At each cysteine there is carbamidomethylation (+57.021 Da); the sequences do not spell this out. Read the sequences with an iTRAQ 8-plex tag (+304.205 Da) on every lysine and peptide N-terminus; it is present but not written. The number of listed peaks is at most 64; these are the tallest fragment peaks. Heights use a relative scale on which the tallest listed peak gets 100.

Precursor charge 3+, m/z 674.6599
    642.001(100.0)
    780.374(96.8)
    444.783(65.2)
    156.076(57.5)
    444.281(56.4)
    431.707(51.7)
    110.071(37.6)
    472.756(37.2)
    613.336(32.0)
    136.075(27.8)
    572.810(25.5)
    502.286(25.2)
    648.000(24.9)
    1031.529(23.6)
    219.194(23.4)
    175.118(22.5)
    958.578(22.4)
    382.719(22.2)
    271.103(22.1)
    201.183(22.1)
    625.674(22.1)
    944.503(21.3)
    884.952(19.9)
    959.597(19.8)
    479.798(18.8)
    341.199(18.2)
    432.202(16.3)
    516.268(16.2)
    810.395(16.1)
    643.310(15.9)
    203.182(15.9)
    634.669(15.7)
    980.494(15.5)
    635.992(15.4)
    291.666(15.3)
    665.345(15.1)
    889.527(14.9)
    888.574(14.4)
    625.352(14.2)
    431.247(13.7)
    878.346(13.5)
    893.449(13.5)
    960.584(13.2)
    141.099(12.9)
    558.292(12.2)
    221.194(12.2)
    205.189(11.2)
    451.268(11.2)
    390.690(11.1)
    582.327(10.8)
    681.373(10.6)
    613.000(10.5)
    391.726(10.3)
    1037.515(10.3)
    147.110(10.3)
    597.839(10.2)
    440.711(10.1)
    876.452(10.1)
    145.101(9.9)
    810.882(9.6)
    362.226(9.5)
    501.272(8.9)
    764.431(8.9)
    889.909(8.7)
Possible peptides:
1. GS(ph)AYDLSGPSKDH - 99%
PTMs: phosphorylation on S2; Chemical formula: C70[13C]14H133N22[15N]2O31P; Calculated monoisotopic mass: 2020.9717 Da; Precursor error: -6.8 ppm; Matched intensity: 44%; Bonds covered: 6 of 12; Measured neutral mass: 2020.958 Da; Order not shown by the fragments: S2-D5, G8-K11
Ions assigned: {"156.076": "y(1)", "271.103": "y(2)", "944.503": "y(6)", "472.756": "y(6)++", "1031.529": "y(7)", "516.268": "y(7)++", "572.810": "y(8)++", "362.226": "b(1)", "878.346": "b(5)", "876.452": "b(11)++", "431.247": "b(2)-H3PO4", "502.286": "b(3)-H3PO4", "665.345": "b(4)-H3PO4", "780.374": "b(5)-H3PO4", "893.449": "b(6)-H3PO4", "980.494": "b(7)-H3PO4", "1037.515": "b(8)-H3PO4", "884.952": "b(12)-H3PO4++", "642.001": "parent-H3PO4+++", "110.071": "imm. H", "136.075": "imm. Y"}

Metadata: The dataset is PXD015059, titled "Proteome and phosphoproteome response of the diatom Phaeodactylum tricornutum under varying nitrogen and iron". The sample analysed here came from Phaeodactylum tricornutum. Sample conditions: material: cells; fraction: fraction 2. The spectra were recorded on LTQ Orbitrap Velos.